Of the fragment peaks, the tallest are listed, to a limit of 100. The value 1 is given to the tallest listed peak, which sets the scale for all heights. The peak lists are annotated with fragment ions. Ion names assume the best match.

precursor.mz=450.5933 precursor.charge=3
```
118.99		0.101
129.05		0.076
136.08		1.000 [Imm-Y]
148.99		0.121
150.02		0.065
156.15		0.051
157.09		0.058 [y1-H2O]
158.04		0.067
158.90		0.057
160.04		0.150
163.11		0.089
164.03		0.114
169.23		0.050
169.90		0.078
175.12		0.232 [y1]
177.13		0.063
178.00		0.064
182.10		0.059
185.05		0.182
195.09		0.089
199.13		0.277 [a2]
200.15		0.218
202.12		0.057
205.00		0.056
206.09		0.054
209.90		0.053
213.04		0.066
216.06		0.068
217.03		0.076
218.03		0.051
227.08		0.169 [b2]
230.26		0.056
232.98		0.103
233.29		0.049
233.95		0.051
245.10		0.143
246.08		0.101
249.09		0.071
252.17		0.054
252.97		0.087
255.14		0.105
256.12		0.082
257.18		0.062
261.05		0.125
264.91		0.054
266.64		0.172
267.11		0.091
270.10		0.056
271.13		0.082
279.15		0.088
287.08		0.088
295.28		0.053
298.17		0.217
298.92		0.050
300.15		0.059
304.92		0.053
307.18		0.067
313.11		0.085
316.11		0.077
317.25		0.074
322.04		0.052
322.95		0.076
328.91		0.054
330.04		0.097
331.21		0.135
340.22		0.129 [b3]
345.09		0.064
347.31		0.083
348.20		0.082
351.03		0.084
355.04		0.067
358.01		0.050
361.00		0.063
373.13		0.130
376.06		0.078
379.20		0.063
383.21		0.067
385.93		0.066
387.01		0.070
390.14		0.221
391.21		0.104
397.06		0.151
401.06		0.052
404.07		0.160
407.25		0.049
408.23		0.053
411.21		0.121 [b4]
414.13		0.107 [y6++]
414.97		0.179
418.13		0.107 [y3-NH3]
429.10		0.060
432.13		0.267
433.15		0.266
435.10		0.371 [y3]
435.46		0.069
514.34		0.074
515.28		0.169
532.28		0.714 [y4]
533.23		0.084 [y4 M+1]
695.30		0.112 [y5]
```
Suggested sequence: LIIALMYPPYR [confident]
Modifications: none
Elemental formula: C66H104N14O14S
Monoisotopic mass: 1348.7577 Da
Mass error: +0.3 ppm
Explained intensity: 31%
Bonds covered: 8 of 10
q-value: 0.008
Residues the ladder does not order: P9-Y10

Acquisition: The proteins had been digested by trypsin. Tandem mass spectra were obtained by HCD. Fragments were measured at unit resolution, so match them within 0.5 m/z.